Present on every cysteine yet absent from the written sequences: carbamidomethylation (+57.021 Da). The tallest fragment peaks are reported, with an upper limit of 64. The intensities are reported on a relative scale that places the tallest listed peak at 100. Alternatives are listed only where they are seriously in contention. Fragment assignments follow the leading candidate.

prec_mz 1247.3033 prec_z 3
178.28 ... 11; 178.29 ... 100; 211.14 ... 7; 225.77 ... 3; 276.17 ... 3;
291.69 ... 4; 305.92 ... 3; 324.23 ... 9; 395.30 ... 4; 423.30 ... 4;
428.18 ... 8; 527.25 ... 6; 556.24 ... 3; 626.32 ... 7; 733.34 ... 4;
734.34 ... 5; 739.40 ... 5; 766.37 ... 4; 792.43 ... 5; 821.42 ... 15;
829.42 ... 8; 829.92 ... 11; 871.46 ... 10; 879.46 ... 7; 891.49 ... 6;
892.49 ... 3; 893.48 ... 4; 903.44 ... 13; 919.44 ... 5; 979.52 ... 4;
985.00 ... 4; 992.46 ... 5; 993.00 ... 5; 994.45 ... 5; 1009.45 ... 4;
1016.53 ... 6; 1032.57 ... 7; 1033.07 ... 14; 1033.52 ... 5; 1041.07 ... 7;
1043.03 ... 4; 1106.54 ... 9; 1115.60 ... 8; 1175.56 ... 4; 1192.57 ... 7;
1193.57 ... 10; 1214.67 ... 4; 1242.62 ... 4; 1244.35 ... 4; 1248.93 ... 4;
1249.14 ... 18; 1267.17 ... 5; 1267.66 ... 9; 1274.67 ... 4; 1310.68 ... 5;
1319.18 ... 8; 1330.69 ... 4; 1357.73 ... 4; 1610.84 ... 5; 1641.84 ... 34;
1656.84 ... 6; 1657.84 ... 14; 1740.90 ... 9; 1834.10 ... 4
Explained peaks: y(2)+ at 276.17; y(5)+ at 733.34; y(7)+ at 903.44; y(8)+ at 1016.53; y(9)+ at 1115.60; y(10)+ at 1214.67; y(14)+ at 1641.84; y(14)++ at 821.42; y(15)+ at 1740.90; y(18)++ at 1032.57; y(23)++ at 1274.67; b(9)+ at 992.46; b(11)+ at 1192.57; b(11)-NH3+ at 1175.56; internal PII at 324.23; internal PIIV at 423.30; internal PSQD at 428.18; internal PSQDV at 527.25; internal PSQDVV at 626.32; y(18)++ isotope at 1033.07; b(11)+ isotope at 1193.57
Possible sequences:
- ALMM(+15.99)STNNILSP(+15.99)ANGEPIIVPSQDVVLGLYYMTR: 40%
- ALM(+15.99)MSTNNILSP(+15.99)ANGEPIIVPSQDVVLGLYYMTR: 35%
- ALM(+15.99)M(+15.99)STNNILSPANGEPIIVPSQDVVLGLYYMTR: 10%

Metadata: The specimen is from Escherichia coli. Protein cleavage by trypsin. The mass spectrometer used was Orbitrap Fusion Lumos, with HCD as the fragmentation method.